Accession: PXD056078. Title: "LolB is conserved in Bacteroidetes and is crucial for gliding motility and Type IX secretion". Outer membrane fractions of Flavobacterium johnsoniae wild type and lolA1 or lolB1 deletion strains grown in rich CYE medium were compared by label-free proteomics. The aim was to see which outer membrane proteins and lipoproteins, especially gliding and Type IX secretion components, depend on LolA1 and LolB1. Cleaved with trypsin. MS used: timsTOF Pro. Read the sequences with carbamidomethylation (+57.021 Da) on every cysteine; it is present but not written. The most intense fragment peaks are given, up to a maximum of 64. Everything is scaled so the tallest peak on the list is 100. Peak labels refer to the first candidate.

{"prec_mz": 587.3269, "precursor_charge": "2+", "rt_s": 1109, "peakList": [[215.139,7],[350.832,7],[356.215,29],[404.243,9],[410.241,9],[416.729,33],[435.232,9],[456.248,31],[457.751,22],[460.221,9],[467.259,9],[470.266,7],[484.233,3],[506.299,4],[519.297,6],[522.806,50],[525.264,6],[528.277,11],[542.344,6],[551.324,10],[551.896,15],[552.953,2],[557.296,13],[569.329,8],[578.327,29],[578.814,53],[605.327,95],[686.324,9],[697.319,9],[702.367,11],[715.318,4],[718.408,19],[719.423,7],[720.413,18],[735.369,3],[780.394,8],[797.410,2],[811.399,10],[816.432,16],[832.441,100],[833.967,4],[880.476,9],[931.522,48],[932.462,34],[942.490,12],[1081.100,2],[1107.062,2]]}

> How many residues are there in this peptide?
10 amino acid residues.

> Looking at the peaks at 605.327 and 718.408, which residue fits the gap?
Delta = 113.081; match: leucine or isoleucine (L/I) (residue mass 113.084).

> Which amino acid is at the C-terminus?
Lysine (K).

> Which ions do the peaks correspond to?
605.33 is y5, 718.41 is y6 +L, 832.44 is y7 +N, 416.73 is y7^2, 931.52 is y8 +V, 522.81 is y9^2 +L, 456.25 is b4, 569.33 is b5 +L, 457.75 is y8-17^2, 551.32 is b5-18, 215.14 is a2, 578.33 is p-18^2, 578.81 is p-17^2

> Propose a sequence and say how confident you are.
ELVNLSNKEK, confident

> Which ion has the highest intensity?
The peak at m/z 832.441 is y7: the last 7 residues (NLSNKEK), charge 1+.

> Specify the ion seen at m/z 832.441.
The peak at m/z 832.441 comes from y7, that is, the last 7 residues (NLSNKEK), charge 1+.

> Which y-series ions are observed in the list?
y5, y6, y7, y8 and y9.